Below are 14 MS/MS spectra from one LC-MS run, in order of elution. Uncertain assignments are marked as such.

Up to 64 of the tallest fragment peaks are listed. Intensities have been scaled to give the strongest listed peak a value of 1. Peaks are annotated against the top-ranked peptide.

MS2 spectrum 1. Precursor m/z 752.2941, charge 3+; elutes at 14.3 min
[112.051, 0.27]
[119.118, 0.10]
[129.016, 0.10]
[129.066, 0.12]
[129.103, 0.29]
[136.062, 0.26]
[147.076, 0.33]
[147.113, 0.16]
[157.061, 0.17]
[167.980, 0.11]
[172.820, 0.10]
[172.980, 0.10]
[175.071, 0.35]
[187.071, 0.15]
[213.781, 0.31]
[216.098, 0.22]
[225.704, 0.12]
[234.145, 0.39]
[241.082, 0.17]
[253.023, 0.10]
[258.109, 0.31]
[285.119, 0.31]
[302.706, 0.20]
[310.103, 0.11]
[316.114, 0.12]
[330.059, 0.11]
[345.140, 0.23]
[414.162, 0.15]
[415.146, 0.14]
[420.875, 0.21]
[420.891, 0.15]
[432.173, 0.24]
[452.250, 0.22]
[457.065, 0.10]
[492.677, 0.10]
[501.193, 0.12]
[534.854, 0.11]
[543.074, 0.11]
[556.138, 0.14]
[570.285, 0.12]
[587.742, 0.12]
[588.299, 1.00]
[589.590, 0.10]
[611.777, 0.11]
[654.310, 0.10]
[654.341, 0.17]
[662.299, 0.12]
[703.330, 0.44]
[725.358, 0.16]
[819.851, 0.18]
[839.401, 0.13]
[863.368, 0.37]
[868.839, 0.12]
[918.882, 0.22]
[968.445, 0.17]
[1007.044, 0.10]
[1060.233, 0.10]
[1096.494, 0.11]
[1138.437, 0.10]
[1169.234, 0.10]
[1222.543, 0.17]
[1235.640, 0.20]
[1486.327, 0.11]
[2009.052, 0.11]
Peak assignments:
y1	147.113
y2	234.145
y5	588.299
y6	725.358
y7	839.401
y8	968.445
y9	1096.494
y15++	868.839
b2	175.071
b4	432.173
y1-H2O	129.103
y5-H2O	570.285
y11-H3PO4	1222.543
y11-H3PO4++	611.777
y12-H3PO4++	662.299
y15-H3PO4++	819.851
y16-H3PO4++	863.368
b2-H2O	157.061
b3-H2O	285.119
b4-H2O	414.162
b4-NH3	415.146
b5-H2O	501.193
a2	147.076
int GE	187.071
int SQ	216.098
int QE	258.109
int GEE	316.114
int SQE	345.140
Putative peptide: SSQESGEETGS[Phospho]QENHPQESK - 0.98
PTMs: phosphorylation on S11
Source protein: Secretogranin-1 (CHGB, P05060)
Protein positions: 235-254

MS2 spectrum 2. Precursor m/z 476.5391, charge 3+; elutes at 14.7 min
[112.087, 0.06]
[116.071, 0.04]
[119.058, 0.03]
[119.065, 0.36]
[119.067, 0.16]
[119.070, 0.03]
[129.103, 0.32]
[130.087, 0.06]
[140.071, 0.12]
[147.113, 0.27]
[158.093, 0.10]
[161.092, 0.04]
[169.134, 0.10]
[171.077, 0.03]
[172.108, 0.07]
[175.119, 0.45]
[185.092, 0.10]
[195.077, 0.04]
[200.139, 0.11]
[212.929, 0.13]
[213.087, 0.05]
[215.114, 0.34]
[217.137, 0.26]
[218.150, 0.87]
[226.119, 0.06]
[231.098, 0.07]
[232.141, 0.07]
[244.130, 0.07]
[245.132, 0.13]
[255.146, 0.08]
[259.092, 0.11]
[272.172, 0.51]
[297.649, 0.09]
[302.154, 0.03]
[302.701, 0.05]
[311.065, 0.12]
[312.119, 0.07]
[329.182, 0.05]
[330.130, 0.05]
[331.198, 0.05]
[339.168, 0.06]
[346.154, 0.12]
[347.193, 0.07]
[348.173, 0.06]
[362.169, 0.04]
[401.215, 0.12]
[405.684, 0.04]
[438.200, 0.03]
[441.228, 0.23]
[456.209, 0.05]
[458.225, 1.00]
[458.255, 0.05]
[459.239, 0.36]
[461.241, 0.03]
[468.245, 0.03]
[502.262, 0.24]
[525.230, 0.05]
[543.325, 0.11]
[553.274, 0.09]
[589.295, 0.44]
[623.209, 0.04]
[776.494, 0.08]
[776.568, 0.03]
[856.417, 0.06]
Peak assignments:
y1	175.119
y2	272.172
y3	401.215
y4	502.262
y5	589.295
b2	231.098
y1-NH3	158.093
y2-NH3	255.146
y8-H3PO4	856.417
b2-H2O	213.087
b4-H2O	456.209
b5-H2O	623.209
Imm-R-NH3	112.087
Putative peptide: ETDKS[Phospho]PTSTEPR - 0.95
PTMs: phosphorylation on S5
Source protein: Centriole, cilia and spindle-associated protein (CCSAP, Q6IQ19)
Protein positions: 141-152

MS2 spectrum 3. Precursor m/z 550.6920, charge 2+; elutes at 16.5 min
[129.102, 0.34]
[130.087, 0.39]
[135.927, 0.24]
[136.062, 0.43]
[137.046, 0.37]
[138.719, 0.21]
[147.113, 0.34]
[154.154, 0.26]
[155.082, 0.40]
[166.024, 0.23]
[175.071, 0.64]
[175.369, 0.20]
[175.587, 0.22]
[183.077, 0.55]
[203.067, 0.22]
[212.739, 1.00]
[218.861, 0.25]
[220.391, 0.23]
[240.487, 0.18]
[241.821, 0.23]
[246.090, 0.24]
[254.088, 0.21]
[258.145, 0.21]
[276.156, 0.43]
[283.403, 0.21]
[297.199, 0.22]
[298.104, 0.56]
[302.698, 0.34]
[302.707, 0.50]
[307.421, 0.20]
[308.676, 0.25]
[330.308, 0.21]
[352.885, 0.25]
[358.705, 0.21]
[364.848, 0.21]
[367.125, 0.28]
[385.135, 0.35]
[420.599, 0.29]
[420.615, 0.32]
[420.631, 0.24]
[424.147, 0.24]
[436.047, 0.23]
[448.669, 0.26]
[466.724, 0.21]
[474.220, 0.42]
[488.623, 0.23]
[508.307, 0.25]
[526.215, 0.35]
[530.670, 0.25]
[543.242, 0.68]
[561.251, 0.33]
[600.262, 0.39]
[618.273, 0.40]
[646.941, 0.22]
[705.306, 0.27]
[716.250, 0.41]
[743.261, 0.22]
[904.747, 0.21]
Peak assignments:
y1	147.113
y2	276.156
y6	716.250
b2	183.077
b3	298.104
b4	385.135
y1-H2O	129.102
y1-NH3	130.087
y2-H2O	258.145
y4-H3PO4	474.220
y5-H3PO4	561.251
y6-H3PO4	618.273
y7-H3PO4	705.306
b4-H2O	367.125
b5-H2O	424.147
a2	155.082
Putative peptide: [Gln->pyro-Glu]-QADSGSS[Phospho]EEK - 0.90 or [Gln->pyro-Glu]-QADSGS[Phospho]SEEK - 0.05
PTMs: cyclisation to pyroglutamate on the N-terminus and phosphorylation on S7
Source protein: Osteopontin (SPP1, P10451)
Protein positions: 21-30

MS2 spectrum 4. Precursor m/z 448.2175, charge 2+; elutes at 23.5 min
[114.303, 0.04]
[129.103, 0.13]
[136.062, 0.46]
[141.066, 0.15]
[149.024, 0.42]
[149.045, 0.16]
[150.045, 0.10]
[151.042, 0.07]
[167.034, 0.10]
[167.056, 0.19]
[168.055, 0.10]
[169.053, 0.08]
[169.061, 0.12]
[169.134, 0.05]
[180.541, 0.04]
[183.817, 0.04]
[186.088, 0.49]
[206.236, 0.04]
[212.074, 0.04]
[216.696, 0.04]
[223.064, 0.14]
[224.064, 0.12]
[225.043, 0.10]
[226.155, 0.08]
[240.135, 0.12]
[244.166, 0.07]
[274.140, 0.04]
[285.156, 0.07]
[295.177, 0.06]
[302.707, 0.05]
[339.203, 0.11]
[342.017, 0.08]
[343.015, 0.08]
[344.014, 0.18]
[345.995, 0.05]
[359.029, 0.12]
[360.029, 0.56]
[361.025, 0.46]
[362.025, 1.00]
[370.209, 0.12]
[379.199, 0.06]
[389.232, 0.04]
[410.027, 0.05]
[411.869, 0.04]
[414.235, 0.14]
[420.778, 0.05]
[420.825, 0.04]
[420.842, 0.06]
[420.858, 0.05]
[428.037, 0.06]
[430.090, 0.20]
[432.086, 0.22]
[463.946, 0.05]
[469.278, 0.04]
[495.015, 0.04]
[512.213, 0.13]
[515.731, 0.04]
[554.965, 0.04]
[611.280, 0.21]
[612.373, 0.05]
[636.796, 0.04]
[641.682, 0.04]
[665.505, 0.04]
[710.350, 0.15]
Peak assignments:
y2	244.166
y4	512.213
y5	611.280
y6	710.350
b2	186.088
b3	285.156
y1-H2O	129.103
y2-H2O	226.155
y4-H3PO4	414.235
y6-H3PO4	612.373
b2-NH3	169.061
Putative peptide: ANVVTS[Phospho]PK - 0.70 or ANVVT[Phospho]SPK - 0.25
Source protein: Isoform Delta 4 of Calcium/calmodulin-dependent protein kinase type II subunit delta (CAMK2D, Q13557-4)
Protein positions: 333-340

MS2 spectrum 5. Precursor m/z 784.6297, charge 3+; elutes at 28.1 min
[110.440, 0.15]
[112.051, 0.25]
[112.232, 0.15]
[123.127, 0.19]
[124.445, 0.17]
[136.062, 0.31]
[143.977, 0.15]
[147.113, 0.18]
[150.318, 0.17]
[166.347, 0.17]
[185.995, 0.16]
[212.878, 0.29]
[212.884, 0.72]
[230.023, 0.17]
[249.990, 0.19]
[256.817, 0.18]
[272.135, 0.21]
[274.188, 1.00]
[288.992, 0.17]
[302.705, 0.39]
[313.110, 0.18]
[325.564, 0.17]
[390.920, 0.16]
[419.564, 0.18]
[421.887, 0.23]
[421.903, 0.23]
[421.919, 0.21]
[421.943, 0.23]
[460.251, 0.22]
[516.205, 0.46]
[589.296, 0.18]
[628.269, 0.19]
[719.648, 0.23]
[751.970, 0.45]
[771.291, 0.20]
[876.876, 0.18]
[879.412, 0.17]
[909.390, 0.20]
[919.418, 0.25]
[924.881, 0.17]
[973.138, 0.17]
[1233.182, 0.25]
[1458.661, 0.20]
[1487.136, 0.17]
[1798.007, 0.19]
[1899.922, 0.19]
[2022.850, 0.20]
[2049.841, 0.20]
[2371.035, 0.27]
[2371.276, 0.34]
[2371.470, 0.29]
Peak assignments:
y2	274.188
y4	460.251
y5	589.296
b2	272.135
b4	516.205
b7-H3PO4	771.291
precursor-H3PO4+++	751.970
Putative peptide: RDEDGES[Phospho]GGQRS[Phospho]EAEEGEVR - 0.90
PTMs: phosphorylation on S7 and phosphorylation on S12
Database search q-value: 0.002
Source protein: Band 4.1-like protein 1 (EPB41L1, Q9H4G0)
Protein positions: 455-474

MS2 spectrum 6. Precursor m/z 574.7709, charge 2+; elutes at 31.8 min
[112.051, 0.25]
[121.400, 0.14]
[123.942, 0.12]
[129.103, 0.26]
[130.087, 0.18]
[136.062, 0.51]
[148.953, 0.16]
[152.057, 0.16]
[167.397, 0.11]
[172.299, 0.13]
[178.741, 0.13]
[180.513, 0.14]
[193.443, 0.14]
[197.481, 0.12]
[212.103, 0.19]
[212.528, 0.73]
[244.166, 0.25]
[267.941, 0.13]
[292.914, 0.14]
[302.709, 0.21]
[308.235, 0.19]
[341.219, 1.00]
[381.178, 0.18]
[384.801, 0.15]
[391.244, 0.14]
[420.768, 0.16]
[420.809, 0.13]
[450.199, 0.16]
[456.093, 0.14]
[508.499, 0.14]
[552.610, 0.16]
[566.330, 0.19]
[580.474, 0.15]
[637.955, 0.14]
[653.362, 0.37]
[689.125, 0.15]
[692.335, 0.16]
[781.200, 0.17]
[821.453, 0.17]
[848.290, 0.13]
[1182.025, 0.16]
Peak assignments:
y2	244.166
y3	341.219
y6	566.330
y7	653.362
y1-H2O	129.103
y1-NH3	130.087
y9-H3PO4	821.453
b2-H2O	212.103
Putative peptide: QTS[Phospho]VSGPAPPK - 0.75 or QT[Phospho]SVSGPAPPK - 0.20
Source protein: Synapsin-1 (SYN1, P17600)
Protein positions: 566-576

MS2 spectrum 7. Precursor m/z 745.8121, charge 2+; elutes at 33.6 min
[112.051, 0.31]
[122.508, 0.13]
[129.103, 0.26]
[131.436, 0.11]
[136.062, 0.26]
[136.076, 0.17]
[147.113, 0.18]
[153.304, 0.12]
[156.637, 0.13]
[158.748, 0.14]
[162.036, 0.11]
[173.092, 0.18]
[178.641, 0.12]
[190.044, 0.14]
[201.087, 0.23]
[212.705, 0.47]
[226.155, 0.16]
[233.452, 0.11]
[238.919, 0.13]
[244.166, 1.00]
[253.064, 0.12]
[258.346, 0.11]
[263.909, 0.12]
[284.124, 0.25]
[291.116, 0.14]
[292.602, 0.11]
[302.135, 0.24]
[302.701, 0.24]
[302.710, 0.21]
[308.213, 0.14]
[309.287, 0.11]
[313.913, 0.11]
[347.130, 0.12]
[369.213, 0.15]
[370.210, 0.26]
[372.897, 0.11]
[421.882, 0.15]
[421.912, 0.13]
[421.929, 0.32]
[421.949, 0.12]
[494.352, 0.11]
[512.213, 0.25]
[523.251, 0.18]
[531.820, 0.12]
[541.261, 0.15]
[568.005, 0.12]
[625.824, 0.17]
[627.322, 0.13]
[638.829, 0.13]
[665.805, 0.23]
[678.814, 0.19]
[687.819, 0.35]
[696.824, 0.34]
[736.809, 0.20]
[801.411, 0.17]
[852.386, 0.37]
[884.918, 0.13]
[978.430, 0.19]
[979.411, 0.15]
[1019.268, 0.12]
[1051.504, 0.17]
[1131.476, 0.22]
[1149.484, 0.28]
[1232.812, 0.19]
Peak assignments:
y1	147.113
y2	244.166
y4	512.213
y7	852.386
b2	201.087
b3	302.135
b9	979.411
y1-H2O	129.103
y2-H2O	226.155
y9-H3PO4	978.430
b3-H2O	284.124
b6-H3PO4	541.261
b11-H3PO4	1149.484
a2	173.092
precursor-H3PO4++	696.824
precursor-H2O++	736.809
Putative peptide: EATLGS[Phospho]PKDTS[Phospho]PK - 0.95 or EATLGS[Phospho]PKDT[Phospho]SPK - 0.05
PTMs: phosphorylation on S6 and phosphorylation on S11
Source protein: Ankyrin-2 (ANK2, Q01484)
Protein positions: 2310-2322

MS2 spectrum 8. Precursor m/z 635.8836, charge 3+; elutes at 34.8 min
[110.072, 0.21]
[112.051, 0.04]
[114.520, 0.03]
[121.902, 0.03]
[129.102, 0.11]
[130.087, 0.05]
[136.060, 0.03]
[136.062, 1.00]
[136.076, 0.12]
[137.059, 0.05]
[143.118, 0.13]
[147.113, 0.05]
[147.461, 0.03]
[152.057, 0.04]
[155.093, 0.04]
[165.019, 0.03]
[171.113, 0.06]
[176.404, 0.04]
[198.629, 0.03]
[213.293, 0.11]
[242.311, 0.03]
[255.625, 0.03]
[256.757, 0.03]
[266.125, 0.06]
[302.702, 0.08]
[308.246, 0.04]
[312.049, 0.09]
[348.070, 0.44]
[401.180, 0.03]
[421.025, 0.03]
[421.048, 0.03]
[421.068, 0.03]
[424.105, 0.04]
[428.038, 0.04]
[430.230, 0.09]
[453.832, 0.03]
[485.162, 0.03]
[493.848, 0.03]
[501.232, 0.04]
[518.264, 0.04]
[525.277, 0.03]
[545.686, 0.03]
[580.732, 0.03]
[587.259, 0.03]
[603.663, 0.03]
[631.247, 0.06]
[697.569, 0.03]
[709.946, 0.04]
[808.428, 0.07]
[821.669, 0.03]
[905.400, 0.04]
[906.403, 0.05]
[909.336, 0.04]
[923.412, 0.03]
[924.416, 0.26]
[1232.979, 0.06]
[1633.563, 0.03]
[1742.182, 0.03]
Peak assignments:
y1	147.113
b2	266.125
b5	631.247
b7	909.336
y1-H2O	129.102
y1-NH3	130.087
Imm-H	110.072
Imm-Y	136.076
Putative peptide: HQYSDYDY[Phospho]HSS[Phospho]SEK - 0.20 or HQYSDYDY[Phospho]HS[Phospho]SSEK - 0.20 or HQYSDYDYHS[Phospho]S[Phospho]SEK - 0.20 or HQYSDYDY[Phospho]HSSS[Phospho]EK - 0.10

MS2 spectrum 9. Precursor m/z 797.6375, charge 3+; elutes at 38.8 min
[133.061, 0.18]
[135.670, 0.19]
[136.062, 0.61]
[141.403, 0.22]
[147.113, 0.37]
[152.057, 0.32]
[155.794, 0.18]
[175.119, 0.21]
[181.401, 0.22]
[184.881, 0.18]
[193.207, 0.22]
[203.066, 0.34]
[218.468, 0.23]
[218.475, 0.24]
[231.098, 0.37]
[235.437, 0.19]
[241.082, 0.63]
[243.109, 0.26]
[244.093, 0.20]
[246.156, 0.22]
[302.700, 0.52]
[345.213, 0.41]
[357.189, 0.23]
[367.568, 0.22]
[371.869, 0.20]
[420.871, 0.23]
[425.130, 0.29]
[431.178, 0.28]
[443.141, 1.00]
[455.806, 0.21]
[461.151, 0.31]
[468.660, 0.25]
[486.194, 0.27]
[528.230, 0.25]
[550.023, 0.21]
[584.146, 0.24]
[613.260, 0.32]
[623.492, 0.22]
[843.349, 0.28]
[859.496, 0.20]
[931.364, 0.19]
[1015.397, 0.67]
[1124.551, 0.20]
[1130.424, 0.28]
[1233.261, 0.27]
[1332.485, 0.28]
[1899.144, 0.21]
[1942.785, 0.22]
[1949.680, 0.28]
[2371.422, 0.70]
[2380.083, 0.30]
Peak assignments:
y1	147.113
y3	345.213
y5	613.260
y7	843.349
y9	1015.397
y10	1130.424
y12	1332.485
b4	461.151
b8	931.364
b2-H2O	241.082
b4-H2O	443.141
a2	231.098
int SDID	431.178
int DQNQ	486.194
Putative peptide: EESDIDQNQSDDGDTETS[Phospho]PTK - 0.70 or EESDIDQNQSDDGDTET[Phospho]SPTK - 0.20
Source protein: Ras-specific guanine nucleotide-releasing factor 1 (RASGRF1, Q13972)
Protein positions: 840-860

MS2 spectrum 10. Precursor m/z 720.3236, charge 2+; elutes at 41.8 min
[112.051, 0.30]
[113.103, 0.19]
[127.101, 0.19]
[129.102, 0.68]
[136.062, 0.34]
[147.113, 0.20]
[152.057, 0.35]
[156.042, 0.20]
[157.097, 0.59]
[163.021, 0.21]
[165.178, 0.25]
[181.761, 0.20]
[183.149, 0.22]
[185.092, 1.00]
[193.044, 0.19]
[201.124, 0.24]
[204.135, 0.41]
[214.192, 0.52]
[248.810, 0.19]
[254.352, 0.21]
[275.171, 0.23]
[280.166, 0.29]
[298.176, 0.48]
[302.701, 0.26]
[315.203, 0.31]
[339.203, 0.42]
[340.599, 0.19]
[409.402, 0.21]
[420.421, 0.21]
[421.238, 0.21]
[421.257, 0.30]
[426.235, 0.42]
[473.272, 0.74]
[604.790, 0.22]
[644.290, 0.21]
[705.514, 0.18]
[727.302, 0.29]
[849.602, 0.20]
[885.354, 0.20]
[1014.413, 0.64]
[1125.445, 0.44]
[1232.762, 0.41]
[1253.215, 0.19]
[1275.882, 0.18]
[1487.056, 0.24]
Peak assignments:
y1	147.113
y2	204.135
y3	275.171
y5	473.272
y7	727.302
y10	1014.413
b2	185.092
b3	298.176
b4	426.235
y1-H2O	129.102
y11-NH3	1125.445
b3-H2O	280.166
a2	157.097
int PLQ	339.203
Putative peptide: SPLQSAESS[Phospho]PTAGK - 0.60 or SPLQSAES[Phospho]SPTAGK - 0.35
Source protein: Testis-expressed protein 2 (TEX2, Q8IWB9)
Protein positions: 794-807

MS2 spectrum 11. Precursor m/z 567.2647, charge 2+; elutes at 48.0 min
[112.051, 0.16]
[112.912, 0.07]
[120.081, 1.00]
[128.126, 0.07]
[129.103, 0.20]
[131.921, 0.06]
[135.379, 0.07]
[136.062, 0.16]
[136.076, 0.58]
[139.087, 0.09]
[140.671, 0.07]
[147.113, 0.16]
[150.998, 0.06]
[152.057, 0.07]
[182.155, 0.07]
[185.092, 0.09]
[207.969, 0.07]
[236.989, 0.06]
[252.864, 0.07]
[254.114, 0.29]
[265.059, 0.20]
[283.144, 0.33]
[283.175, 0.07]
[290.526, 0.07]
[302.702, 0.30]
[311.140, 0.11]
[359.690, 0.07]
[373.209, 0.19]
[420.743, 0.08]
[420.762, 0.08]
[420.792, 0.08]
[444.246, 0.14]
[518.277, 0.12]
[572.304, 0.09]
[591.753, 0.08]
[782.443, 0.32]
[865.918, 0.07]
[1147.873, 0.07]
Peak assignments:
y1	147.113
y3	373.209
y4	444.246
y5	572.304
y7	782.443
b2	185.092
y1-H2O	129.103
b3-H3PO4	254.114
precursor-H3PO4++	518.277
Putative peptide: SPS[Phospho]PLQAPEK - 0.70 or S[Phospho]PSPLQAPEK - 0.30
Source protein: Protein EFR3 homolog B (EFR3B, Q9Y2G0)
Protein positions: 214-223

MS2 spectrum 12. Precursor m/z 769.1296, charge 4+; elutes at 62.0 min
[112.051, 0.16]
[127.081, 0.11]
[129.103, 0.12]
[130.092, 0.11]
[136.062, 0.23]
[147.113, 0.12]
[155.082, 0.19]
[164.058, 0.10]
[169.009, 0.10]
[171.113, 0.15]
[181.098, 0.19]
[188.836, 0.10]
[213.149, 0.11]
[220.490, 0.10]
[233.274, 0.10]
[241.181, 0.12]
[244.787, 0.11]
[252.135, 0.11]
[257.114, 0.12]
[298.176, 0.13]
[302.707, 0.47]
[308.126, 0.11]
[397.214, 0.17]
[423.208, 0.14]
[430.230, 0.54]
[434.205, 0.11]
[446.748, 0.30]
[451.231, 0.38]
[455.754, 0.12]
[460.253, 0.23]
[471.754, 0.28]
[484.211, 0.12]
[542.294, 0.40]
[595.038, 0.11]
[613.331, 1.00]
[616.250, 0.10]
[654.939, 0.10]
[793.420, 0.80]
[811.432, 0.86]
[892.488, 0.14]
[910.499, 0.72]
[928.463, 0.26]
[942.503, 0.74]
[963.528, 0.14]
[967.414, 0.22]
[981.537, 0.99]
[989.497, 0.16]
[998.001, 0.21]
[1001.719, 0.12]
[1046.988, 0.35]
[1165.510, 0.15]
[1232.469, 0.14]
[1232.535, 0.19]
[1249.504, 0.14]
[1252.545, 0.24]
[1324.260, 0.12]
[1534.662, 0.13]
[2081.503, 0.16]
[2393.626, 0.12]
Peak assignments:
y1	147.113
y4	430.230
y9	967.414
y9++	484.211
y11	1165.510
y12	1252.545
y21++	1046.988
b6	542.294
b7	613.331
b9	811.432
b10	910.499
b10++	455.754
b11	981.537
b18++	793.420
y1-H2O	129.103
y21-H3PO4++	998.001
b9-H2O++	397.214
b10-H2O	892.488
b10-H2O++	446.748
b11-H2O	963.528
int PG	155.082
int VA	171.113
int PGP	252.135
int PTV	298.176
int PGPAQ	451.231
Putative peptide: KAEAAAAPTVAPGPAQPGHVSPTPATTS[Phospho]PGEK - 0.65 or KAEAAAAPTVAPGPAQPGHVSPTPAT[Phospho]TSPGEK - 0.15 or KAEAAAAPTVAPGPAQPGHVSPTPATT[Phospho]SPGEK - 0.10
Source protein: Numb-like protein (NUMBL, Q9Y6R0)
Protein positions: 243-274

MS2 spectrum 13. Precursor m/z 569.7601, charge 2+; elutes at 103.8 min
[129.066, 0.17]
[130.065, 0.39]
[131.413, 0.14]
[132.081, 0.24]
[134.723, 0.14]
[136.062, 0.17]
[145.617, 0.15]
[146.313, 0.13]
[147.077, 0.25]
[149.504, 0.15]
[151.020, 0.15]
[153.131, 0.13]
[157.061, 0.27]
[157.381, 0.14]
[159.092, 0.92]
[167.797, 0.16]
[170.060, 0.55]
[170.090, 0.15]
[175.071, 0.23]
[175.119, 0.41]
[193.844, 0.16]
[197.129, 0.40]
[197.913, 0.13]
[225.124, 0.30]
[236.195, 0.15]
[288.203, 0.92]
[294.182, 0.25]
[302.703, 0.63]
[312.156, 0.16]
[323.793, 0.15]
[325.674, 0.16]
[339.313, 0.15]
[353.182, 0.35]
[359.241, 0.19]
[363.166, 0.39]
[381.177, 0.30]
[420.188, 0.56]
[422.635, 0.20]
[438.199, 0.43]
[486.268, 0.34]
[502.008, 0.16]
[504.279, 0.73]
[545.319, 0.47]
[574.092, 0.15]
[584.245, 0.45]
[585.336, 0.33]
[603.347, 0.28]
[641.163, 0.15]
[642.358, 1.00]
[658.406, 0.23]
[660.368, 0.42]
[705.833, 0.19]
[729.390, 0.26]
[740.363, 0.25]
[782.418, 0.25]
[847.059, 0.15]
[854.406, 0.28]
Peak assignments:
y1	175.119
y2	288.203
y4	504.279
y5	603.347
y6	660.368
b2	225.124
b3	312.156
y4-H2O	486.268
y5-H2O	585.336
y6-H2O	642.358
y7-H3PO4	729.390
b4-H3PO4	381.177
b5-H3PO4	438.199
a2	197.129
Putative peptide: [Gln->pyro-Glu]-QLSS[Phospho]GVSEIR - 0.95
PTMs: cyclisation to pyroglutamate on the N-terminus and phosphorylation on S4
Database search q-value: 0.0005
Source protein: Heat shock protein beta-1 (HSPB1, P04792)
Protein positions: 80-89

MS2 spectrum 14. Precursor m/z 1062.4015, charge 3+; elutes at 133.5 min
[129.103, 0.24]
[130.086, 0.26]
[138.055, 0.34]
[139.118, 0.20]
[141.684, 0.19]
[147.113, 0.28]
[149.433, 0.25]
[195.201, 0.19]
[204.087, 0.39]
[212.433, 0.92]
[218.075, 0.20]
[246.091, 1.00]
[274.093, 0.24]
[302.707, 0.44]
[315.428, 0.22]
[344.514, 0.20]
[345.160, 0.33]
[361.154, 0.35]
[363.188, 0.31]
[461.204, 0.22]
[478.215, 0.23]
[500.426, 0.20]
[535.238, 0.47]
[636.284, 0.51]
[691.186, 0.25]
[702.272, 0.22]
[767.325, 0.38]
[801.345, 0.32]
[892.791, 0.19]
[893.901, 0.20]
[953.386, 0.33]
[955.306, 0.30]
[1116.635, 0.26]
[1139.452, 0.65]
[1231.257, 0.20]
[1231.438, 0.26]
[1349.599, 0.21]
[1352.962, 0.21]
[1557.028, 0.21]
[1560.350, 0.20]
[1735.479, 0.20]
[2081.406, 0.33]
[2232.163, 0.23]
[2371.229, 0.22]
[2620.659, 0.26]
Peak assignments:
y1	147.113
y3	363.188
y4	478.215
y5	535.238
y6	636.284
y7	767.325
y9	953.386
y11	1139.452
b2	246.091
b3	345.160
y1-H2O	129.103
y1-NH3	130.086
int AMTG	361.154
Putative peptide: MNVPETM[Oxidation]NEVLDMS[Phospho]DDEGEDAMTGDTDK - 0.40 or MNVPET[Phospho]MNEVLDM[Oxidation]SDDEGEDAMTGDTDK - 0.25 or MNVPET[Phospho]M[Oxidation]NEVLDMSDDEGEDAMTGDTDK - 0.20
Source protein: Isoform 5 of Ankyrin-3 (ANK3, Q12955-7)
Protein positions: 455-482

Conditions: The biological source of the sample is Homo sapiens. Sample details: material: brain tissue, CA1 field of hippocampus; clinical group: Alzheimer's disease (Braak stage III-IV); extract: Fe(III)-IMAC phosphopeptide enrichment. Proteolytic enzyme: trypsin. The instrument in this experiment was Q Exactive HF; ions were fragmented by HCD.